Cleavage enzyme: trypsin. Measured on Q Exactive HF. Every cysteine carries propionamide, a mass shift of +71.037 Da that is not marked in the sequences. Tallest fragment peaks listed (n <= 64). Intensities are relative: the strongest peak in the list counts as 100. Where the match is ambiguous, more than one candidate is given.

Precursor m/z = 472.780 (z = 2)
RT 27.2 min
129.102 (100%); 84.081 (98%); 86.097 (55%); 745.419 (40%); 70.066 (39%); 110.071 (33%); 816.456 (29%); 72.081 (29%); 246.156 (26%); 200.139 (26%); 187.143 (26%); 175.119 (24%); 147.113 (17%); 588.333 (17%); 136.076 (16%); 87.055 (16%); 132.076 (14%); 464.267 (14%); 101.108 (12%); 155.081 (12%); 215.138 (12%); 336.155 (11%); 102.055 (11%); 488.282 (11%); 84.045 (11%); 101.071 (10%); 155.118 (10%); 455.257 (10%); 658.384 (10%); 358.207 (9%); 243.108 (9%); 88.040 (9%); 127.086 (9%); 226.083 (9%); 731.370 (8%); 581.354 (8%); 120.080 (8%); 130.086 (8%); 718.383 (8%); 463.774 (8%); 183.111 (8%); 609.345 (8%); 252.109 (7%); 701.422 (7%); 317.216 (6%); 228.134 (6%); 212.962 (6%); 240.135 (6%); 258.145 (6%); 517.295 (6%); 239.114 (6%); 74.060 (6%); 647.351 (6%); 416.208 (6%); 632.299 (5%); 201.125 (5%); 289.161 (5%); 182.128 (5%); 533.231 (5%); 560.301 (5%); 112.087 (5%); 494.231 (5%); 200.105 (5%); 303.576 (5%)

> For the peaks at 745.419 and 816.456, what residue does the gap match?
Observed difference: 71.037. Matching residue: alanine (A). Residue mass: 71.037.

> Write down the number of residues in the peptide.
9 residues long.

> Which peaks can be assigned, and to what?
175.119  y1
246.156  y2
488.282  y4
658.384  y6
745.419  y7
816.456  y8
200.139  b2
182.128  b2-H2O
183.111  b2-NH3
101.108  a1
463.774  parent-H2O++
464.267  parent-NH3++
240.135  internal SGI-H2O
258.145  internal SGI
84.045  E-H2O immonium
84.081  K-NH3 immonium
86.097  L/I immonium
102.055  E immonium
112.087  R-NH3 immonium

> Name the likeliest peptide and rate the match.
  KASGILEAR 99%
Probably mixed in: NQIAAEVAK [z=2] - y1 147.113, b2 243.108, y3 317.216, y5 517.295, y6 588.333, y7 701.422